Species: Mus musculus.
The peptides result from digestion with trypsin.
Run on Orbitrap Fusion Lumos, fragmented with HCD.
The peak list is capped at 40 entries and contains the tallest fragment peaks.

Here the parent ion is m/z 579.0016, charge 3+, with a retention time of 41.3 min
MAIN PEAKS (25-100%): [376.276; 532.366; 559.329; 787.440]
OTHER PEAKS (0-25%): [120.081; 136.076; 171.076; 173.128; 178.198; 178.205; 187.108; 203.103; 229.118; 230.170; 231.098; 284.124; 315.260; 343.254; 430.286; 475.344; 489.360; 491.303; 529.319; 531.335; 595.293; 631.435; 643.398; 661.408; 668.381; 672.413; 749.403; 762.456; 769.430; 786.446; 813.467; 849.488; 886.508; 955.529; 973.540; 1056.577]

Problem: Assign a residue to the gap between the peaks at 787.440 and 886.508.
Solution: The peaks are 99.068 apart, matching valine (V) with residue mass 99.068.

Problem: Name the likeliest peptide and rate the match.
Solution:
1. (+229.16)-LSEIDVSTEGVK(+229.16) | almost certain

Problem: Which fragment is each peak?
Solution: 187.108 (int(VS)), 203.103 (int(TE-CO)), 229.118 (int(ID)), 230.170 (intact tag), 231.098 (int(TE)), 315.260 (a1), 343.254 (b1), 376.276 (y1), 430.286 (b2), 475.344 (y2), 531.335 (a3), 532.366 (y3), 559.329 (b3), 643.398 (y4-H2O), 661.408 (y4), 672.413 (b4), 762.456 (y5), 769.430 (b5-H2O), 787.440 (b5), 849.488 (y6), 886.508 (b6), 955.529 (b7-H2O), 973.540 (b7), 1056.577 (b8-H2O)

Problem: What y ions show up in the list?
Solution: y1, y2, y3, y4, y5 and y6.

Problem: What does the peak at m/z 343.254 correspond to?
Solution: The ion b1 accounts for m/z 343.254: the first residue (L), charge 1+.

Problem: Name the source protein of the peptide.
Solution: EF-hand domain-containing protein D2 (Efhd2, Q9D8Y0), residues 177 to 188.

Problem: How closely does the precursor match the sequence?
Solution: Calculated m/z 579.0012 implies an error of +0.7 ppm.